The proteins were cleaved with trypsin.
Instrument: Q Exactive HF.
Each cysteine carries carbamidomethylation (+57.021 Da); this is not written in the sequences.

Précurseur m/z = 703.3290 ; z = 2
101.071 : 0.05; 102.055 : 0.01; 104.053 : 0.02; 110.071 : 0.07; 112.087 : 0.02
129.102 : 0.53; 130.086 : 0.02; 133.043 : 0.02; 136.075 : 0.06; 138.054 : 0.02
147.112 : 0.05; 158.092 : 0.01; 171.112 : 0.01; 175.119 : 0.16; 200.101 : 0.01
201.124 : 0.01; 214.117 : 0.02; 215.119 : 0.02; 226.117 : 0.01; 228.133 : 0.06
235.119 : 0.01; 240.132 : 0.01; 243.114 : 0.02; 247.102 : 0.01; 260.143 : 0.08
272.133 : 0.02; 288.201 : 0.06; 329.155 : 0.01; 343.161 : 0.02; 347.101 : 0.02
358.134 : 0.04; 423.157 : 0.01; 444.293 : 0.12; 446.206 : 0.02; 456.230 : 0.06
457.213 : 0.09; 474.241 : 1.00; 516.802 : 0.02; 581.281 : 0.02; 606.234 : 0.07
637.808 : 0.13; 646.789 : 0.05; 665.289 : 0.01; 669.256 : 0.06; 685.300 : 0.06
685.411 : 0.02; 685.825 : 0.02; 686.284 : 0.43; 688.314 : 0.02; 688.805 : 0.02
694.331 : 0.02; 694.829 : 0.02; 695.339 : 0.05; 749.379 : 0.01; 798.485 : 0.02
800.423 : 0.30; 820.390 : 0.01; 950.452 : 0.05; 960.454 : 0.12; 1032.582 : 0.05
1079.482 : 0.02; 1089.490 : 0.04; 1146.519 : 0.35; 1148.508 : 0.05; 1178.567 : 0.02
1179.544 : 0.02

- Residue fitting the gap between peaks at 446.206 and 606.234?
  Measured gap 160.028 versus residue mass 160.031: a match to cysteine (C) with carbamidomethylation.

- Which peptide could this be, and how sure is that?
  MKGECPGSDGVRL (very strong, 99%)

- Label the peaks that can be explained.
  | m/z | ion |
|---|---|
| 288.201 | y2 |
| 444.293 | y4 |
| 800.423 | y8 |
| 960.454 | y9 |
| 1089.490 | y10 |
| 1146.519 | y11 |
| 637.808 | y12++ |
| 260.143 | b2 |
| 446.206 | b4 |
| 606.234 | b5 |
| 243.114 | b2-NH3 |
| 694.331 | precursor-H2O++ |
| 347.101 | GEC internal |
| 102.055 | imm(E) |
| 104.053 | imm(M) |
| 112.087 | imm(R-NH3) |
| 133.043 | imm(C(cam)) |
| 694.829 | precursor-H2O++ 13C |